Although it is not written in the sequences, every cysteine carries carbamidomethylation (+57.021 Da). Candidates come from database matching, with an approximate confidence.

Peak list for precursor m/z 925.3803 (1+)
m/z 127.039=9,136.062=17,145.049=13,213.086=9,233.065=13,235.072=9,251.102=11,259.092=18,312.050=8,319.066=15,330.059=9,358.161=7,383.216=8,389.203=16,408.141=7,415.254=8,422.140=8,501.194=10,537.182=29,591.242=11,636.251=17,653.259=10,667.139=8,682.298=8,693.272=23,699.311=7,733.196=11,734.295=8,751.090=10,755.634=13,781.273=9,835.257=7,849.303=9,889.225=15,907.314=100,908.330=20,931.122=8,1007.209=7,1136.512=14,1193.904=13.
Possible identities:
- DYEEVGVD | 98%
Molecular formula: C39H56N8O18
Calculated mass: 924.3713 Da
Mass error: +1.9 ppm
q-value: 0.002
Neutral mass: 924.373 Da
Stretches of unproven order: D1-E3, V7-D8
Peak identities: 251.10 = a2, 389.20 = y4, 408.14 = b3, 537.18 = b4, 636.25 = b5, 693.27 = b6

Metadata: The biological source of the sample is Homo sapiens. The spectra come from peptides that were not subjected to protease digestion. Fragmentation was done with HCD.